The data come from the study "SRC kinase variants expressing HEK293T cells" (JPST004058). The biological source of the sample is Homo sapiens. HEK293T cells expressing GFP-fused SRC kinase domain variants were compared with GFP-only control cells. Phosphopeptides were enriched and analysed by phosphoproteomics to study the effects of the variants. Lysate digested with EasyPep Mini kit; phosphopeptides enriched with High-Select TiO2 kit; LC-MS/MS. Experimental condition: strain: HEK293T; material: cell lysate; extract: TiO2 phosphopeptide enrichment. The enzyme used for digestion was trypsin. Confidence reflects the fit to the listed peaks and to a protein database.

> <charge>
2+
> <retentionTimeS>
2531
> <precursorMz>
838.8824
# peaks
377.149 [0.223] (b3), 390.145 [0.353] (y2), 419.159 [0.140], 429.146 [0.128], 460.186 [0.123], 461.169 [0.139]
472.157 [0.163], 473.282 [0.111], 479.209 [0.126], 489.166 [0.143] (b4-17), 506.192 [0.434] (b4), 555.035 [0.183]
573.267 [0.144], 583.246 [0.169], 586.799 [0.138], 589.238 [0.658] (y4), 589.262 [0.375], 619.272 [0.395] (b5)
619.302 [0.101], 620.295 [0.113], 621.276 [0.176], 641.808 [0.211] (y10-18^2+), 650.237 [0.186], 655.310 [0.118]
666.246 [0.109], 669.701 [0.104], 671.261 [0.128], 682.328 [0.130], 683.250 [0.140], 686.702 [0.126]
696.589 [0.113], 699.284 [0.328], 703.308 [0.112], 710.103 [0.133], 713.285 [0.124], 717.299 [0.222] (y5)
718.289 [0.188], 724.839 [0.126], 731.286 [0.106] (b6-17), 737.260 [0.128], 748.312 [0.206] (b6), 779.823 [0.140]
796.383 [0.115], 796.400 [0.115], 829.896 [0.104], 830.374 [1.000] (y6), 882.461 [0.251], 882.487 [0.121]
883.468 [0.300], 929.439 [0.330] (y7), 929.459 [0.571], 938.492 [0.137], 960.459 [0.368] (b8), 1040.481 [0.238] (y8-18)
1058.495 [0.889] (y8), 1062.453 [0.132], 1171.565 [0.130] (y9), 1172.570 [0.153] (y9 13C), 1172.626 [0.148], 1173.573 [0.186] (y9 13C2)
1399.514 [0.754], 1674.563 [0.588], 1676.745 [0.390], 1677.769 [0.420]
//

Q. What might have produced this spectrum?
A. DNFELEVLQAQY(+79.97)K
Certainty: firm